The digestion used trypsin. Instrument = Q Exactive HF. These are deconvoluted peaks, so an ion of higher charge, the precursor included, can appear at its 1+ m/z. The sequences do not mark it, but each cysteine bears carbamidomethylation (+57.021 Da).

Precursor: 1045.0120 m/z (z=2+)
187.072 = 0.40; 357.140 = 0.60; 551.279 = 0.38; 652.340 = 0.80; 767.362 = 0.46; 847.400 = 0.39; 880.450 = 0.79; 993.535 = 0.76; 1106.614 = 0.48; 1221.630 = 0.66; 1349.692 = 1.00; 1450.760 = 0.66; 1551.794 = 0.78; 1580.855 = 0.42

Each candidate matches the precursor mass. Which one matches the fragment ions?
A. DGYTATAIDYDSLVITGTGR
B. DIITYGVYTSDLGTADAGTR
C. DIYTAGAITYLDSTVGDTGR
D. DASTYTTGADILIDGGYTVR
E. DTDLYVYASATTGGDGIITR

D; DASTYTTGADILIDGGYTVR. Series b and y, matched ions: 0 for A, 0 for B, 0 for C, 10 for D and 0 for E.

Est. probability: 0.99
Ions assigned:
- 187.072: b2
- 357.140: b4-H2O
- 652.340: y6
- 767.362: y7
- 880.450: y8
- 993.535: y9
- 1106.614: y10
- 1221.630: y11
- 1349.692: y13
- 1450.760: y14
- 1551.794: y15